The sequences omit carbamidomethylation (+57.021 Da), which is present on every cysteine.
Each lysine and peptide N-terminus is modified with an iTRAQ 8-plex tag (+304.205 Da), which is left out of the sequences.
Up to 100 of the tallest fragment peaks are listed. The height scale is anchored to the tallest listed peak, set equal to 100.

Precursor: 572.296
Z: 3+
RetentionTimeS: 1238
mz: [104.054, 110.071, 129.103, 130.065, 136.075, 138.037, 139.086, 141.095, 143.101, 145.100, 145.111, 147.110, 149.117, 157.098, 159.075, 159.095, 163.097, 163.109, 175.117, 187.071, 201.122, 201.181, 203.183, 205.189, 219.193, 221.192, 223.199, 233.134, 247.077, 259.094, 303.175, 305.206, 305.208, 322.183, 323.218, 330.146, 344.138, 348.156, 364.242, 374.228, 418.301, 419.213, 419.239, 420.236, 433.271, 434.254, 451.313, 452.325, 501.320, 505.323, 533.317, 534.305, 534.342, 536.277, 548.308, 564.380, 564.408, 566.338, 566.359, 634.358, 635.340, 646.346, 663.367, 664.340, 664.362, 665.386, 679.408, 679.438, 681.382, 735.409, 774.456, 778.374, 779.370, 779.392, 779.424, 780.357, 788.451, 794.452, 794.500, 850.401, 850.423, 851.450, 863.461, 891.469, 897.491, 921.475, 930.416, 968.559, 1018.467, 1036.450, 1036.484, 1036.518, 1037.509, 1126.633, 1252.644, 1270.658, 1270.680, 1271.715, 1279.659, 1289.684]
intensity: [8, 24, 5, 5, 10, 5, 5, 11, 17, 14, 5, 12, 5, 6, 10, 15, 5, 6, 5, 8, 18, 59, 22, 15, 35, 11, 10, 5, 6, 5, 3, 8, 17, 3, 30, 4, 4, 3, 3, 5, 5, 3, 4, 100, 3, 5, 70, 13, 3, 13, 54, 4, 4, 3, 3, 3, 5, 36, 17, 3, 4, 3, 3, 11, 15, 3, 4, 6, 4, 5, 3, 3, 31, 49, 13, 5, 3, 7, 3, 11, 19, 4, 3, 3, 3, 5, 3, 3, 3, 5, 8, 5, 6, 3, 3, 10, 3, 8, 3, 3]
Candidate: DLMDAADIDK, high, 99%
Calculated monoisotopic mass: 1713.9069 Da
Share of listed intensity explained: 38%
Bond coverage: 9 of 9
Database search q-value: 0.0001
Protein: non-specific serine/threonine protein kinase (Ahy_A03g012312, A0A445DT14)
Protein's organism: Arachis hypogaea
Measured neutral mass: 1713.866 Da
Fragment assignments: 104.054: imm. M, 305.208: cleaved tag, 420.236: b1, 451.313: y1, 505.323: a2, 533.317: b2, 566.338: y2, 646.346: b3-H2O, 664.362: b3, 679.438: y3, 779.392: b4, 794.452: y4, 850.423: b5, 921.475: b6, 1018.467: b7-H2O, 1036.484: b7

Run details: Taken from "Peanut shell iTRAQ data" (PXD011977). The sample was obtained from Arachis hypogaea. Sample details: run type: fraction series; material: shell; extract: high-pH reversed-phase peptide fraction; itraq channels: mixed treatment conditions. Cleavage enzyme: trypsin. The measurements were made on TripleTOF 5600.